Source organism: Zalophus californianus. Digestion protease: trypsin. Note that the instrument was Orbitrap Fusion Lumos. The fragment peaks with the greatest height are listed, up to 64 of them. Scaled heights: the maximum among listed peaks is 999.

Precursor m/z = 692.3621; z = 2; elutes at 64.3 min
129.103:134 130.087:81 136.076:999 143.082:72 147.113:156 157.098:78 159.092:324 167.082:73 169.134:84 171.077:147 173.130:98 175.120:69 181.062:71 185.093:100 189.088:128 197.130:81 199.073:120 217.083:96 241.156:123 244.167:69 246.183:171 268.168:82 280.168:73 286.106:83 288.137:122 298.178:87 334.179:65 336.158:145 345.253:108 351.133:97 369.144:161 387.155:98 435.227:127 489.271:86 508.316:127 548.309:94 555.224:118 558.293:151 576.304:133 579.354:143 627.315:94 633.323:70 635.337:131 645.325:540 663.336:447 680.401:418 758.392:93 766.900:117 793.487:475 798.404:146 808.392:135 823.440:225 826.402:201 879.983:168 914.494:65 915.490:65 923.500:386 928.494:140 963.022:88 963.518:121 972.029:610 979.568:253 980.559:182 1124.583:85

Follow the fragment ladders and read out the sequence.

Precursor m/z 692.3621, charge 2+, neutral mass 1382.710 Da.

Starting from water plus a proton (19.018), the y series reads from the C-terminus:
y1 147.113: +128.095 = K
y2 246.183: +99.070 = V
y3 345.253: +99.070 = V
y4 508.316: +163.063 = Y
y5 579.354: +71.038 = A
y6 680.401: +101.047 = T
y7 793.487: +113.086 = L/I
y8 979.568: +186.081 = W
The last y ion falls 404.15 short of MH+, which corresponds to an unread stretch

Result: <404.15>WLTAYVVK, incomplete where a mass is shown. Leu and Ile weigh the same, so both are written L.

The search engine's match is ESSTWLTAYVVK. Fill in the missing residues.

- ESST: calculated 404.154, observed 404.15
The peptide's calculated mass is 1382.708 Da.

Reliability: secure
Assigned peaks: {"136.076": "immonium Y", "793.487": "y7", "680.401": "y6", "159.092": "immonium W", "979.568": "y8", "246.183": "y2", "147.113": "y1", "336.158": "TAY internal", "579.354": "y5", "129.103": "y1-H2O", "189.088": "a2", "435.227": "TAYV internal", "508.316": "y4", "199.073": "b2-H2O", "345.253": "y3", "387.155": "b4-H2O", "217.083": "b2", "286.106": "b3-H2O", "130.087": "y1-NH3", "334.179": "AYV internal"}